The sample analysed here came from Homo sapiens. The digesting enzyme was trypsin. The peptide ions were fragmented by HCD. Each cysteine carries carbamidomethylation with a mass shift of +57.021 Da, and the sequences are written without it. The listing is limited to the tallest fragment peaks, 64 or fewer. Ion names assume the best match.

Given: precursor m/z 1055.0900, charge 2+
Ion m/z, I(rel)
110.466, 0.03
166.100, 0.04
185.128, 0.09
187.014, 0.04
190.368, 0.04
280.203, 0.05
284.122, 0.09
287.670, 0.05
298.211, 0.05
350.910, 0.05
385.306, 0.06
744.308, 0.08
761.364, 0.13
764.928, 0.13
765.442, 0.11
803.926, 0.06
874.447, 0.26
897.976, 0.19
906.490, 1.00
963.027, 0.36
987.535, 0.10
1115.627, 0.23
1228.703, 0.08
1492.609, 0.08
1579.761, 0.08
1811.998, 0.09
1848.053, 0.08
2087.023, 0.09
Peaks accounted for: y7 (761.364) | y8 (874.447) | y9 (987.535) | y10 (1115.627) | y11 (1228.703) | y14²⁺ (764.928) | y17²⁺ (906.490) | y18²⁺ (963.027) | b2 (185.128) | b3 (298.211) | y17-NH3²⁺ (897.976) | b3-H2O (280.203) | PAD internal (284.122)
Top candidate: LALPADSVNIKILNAGAWSR (confidence 90%)
Source protein: Cullin-5 (CUL5, Q93034) | Observed mass: 2108.165 Da | Order not fixed by the main ion series: L1-A2, P4-D6, S7-N9, N14-R20